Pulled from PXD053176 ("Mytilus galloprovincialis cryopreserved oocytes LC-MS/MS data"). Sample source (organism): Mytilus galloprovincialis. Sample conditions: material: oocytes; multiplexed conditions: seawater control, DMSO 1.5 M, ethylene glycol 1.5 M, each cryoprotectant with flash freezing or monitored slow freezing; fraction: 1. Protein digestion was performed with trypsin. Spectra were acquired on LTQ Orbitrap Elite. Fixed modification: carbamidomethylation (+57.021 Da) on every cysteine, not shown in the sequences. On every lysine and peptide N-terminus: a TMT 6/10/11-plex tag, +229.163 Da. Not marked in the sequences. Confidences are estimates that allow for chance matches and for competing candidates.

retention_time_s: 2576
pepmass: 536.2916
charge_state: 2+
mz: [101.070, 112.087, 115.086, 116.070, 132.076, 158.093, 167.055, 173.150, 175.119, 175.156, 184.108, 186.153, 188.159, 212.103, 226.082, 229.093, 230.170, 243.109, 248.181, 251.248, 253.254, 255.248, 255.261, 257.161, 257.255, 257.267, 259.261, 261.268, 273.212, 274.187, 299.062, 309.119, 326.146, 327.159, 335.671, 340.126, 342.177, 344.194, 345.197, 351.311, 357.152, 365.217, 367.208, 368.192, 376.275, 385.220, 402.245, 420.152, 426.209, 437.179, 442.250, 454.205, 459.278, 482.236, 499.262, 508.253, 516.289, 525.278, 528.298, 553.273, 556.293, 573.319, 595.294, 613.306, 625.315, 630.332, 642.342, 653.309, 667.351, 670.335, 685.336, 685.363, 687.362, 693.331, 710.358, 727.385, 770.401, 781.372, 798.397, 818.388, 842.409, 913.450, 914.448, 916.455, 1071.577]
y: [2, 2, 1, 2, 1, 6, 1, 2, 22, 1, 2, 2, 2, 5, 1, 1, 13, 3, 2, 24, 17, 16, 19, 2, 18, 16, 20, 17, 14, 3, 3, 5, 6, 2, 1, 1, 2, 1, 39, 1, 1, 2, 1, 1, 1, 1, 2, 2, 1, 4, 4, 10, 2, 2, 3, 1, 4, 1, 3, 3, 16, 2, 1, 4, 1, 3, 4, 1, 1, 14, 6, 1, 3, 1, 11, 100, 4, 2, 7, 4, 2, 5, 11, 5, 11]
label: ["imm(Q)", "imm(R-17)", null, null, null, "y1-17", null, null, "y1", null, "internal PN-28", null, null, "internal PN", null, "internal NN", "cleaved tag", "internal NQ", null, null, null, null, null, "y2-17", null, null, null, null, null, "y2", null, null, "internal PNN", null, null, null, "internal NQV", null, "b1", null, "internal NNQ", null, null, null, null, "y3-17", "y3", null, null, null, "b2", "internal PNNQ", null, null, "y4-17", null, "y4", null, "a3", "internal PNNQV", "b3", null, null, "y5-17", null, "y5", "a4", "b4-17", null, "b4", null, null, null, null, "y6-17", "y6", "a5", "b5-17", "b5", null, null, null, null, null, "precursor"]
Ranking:
1. DPNNQVR (high, 99%)
Modified residues: only the fixed ones; Error: +1.4 ppm; Bonds covered: 6 of 6